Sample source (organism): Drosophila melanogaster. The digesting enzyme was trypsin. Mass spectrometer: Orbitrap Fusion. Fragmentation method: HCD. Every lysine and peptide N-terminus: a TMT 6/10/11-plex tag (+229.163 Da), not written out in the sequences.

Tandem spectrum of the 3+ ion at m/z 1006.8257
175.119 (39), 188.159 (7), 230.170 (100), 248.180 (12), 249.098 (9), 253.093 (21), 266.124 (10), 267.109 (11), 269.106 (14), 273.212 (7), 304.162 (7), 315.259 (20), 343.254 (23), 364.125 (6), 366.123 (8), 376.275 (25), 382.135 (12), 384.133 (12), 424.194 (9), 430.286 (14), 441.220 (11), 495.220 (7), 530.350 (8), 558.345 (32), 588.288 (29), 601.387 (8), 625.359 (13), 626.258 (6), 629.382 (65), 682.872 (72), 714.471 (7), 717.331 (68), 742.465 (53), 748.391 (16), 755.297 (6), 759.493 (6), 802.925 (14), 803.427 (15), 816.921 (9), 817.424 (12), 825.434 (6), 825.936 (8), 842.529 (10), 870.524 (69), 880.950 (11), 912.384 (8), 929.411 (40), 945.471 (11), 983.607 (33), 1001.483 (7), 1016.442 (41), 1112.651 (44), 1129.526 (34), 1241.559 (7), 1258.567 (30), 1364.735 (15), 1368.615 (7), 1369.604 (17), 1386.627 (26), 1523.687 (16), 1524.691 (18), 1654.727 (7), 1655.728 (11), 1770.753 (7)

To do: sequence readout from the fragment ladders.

Neutral mass 3017.455 Da (precursor m/z 1006.8257, 3+).

The y series goes from the C-terminus, and its starting value is water plus a proton (19.018):
y1 175.119: +156.101 = R
y2 304.162: +129.043 = E
y3 441.220: +137.058 = H
y4 588.288: +147.068 = F
y5 717.331: +129.043 = E
y7 929.411: +212.080 = possibly D + P
y8 1016.442: +87.031 = S
y9 1129.526: +113.084 = L/I
y10 1258.567: +129.041 = E
y11 1386.627: +128.060 = Q
y12 1523.687: +137.060 = H
y13 1654.727: +131.040 = M
Spacing between the final y ion and MH+: 1363.74 = residues not identified by this step

From the N-terminus, the b series, with one proton (1.007) as its origin:
b1 343.254: +342.247 = L/I with the terminal +229.16
b2 430.286: +87.032 = S
b3 558.345: +128.059 = Q
b4 629.382: +71.037 = A
b5 742.465: +113.083 = L/I
b6 870.524: +128.059 = Q
b7 983.607: +113.083 = L/I
b8 1112.651: +129.044 = E
b10 1364.735: +252.084 = possibly D + H

These steps get as far as LSQALQLE[252.084 Da]MHQELS[212.080 Da]EFHER, leaving the gaps open. L stands for leucine or isoleucine, which have the same mass.

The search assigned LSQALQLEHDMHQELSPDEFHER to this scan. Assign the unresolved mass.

252.084 = HD (calculated 252.086)
212.080 = PD (calculated 212.080)
Whole peptide: calculated 3017.450 Da, measured 3017.455.

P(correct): 99%
Labelled peaks:
  175.12 y1
  304.16 y2
  441.22 y3
  588.29 y4
  717.33 y5
  929.41 y7
  1016.44 y8
  1129.53 y9
  1258.57 y10
  1386.63 y11
  1523.69 y12
  1654.73 y13
  343.25 b1
  430.29 b2
  558.35 b3
  629.38 b4
  742.47 b5
  870.52 b6
  983.61 b7
  1112.65 b8
  625.36 b9++
  1364.74 b10
  682.87 b10++
  748.39 b11++
  816.92 b12++
  880.95 b13++
  945.47 b14++
  424.19 y3-NH3
  912.38 y7-NH3
  1368.62 y11-H2O
  1369.60 y11-NH3
  315.26 a1
  530.35 a3
  601.39 a4
  714.47 a5
  842.53 a6
  249.10 internal EH-H2O
  253.09 internal HD
  266.12 internal HQ
  267.11 internal EH
  269.11 internal MH
  364.13 internal EHD-H2O
  382.14 internal EHD
  384.13 internal HDM
  495.22 internal LEHD
  626.26 internal PDEFH
  755.30 internal PDEFHE
  230.17 tag ion
  817.42 b12++ 13C
  1524.69 y12 13C
  1655.73 y13 13C